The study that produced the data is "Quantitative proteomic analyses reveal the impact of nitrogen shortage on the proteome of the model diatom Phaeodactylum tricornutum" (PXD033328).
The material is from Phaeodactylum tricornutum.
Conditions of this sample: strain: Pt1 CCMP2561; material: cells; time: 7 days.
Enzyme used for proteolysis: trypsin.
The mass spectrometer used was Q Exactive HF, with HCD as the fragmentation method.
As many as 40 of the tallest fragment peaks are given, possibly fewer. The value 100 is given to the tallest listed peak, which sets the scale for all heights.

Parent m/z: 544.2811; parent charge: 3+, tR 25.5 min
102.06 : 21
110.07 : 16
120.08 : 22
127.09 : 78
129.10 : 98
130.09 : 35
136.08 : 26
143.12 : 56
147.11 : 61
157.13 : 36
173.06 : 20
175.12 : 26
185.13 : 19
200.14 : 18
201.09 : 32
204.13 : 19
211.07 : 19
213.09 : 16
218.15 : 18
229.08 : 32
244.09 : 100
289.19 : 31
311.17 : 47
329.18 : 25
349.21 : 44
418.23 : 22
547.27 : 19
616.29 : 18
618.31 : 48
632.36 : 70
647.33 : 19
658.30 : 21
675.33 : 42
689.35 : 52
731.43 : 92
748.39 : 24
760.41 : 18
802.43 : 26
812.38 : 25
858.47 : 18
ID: AEAEPAFLDNLIEAK
Probability: 0.90
Lower-ranked matches: none
PTMs: none | Chemical formula: C73H115N17O25 | Theoretical neutral mass: 1629.8250 Da | Error: -2.2 ppm | Matched intensity: 25% | Bond coverage: 4 of 14 | Precursor neutral mass: 1629.821 Da | Order not fixed by the main ion series: A1-E2, A3-L8, D9-E13
Matched peaks:
y1 147.11
y2 218.15
y7 802.43
b2 201.09
y1-H2O 129.10
y1-NH3 130.09
y2-H2O 200.14
y3-H2O 329.18
imm(E) 102.06
imm(F) 120.08